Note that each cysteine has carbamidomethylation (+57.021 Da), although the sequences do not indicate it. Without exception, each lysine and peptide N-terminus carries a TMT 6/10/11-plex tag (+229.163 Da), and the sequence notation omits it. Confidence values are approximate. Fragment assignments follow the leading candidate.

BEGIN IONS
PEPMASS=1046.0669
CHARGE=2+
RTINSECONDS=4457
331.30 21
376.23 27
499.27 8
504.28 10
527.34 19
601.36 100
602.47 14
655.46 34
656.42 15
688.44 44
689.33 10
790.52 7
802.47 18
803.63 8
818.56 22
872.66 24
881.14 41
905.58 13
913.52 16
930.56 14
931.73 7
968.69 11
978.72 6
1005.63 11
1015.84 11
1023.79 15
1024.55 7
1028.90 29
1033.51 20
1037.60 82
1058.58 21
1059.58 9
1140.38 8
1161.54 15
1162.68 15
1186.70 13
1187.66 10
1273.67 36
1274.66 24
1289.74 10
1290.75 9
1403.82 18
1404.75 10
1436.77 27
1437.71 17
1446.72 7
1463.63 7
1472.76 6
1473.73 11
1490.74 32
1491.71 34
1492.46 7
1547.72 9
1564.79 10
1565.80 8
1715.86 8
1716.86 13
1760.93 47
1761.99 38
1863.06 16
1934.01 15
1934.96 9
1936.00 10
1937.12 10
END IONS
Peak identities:
- 331.30: b(1)
- 376.23: y(1)
- 499.27: a(3)
- 504.28: y(2)
- 527.34: b(3)
- 601.36: y(3)
- 602.47: y(3) isotope
- 655.46: b(4)
- 656.42: b(4) isotope
- 688.44: y(4)
- 689.33: y(4) isotope
- 790.52: a(5)
- 802.47: y(5)
- 803.63: y(5) isotope
- 818.56: b(5)
- 881.14: y(13)(2+)
- 905.58: b(6)
- 913.52: y(6)-NH3
- 930.56: y(6)
- 931.73: y(6) isotope
- 1033.51: b(7)
- 1058.58: y(7)
- 1059.58: y(7) isotope
- 1161.54: b(8)
- 1186.70: y(8)
- 1187.66: y(8) isotope
- 1273.67: y(9)
- 1274.66: y(9) isotope
- 1289.74: b(9)
- 1290.75: b(9) isotope
- 1403.82: b(10)
- 1404.75: b(10) isotope
- 1436.77: y(10)
- 1437.71: y(10) isotope
- 1472.76: b(11)-H2O
- 1473.73: b(11)-NH3
- 1490.74: b(11)
- 1491.71: b(11) isotope
- 1547.72: y(11)-NH3
- 1564.79: y(11)
- 1565.80: y(11) isotope
- 1715.86: b(13)
- 1760.93: y(13)
- 1761.99: y(13) isotope
Assignment: TPVQYSQQQNSPQK
Conf.: high, 99%
Mods: only the fixed ones
Elemental formula: C85[13C]8H149N23[15N]2O29
Calculated monoisotopic mass: 2090.1162 Da
Precursor error: +1.5 ppm
Matched intensity: 74%
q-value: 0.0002

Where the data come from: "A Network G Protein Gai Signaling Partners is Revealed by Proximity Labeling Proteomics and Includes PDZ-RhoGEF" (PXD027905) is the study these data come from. Source species: Homo sapiens. Peptides were generated by digestion with trypsin. Mass spectrometer Orbitrap Fusion, fragmentation CID. Fragment masses are of low resolution, good to about 0.5 m/z.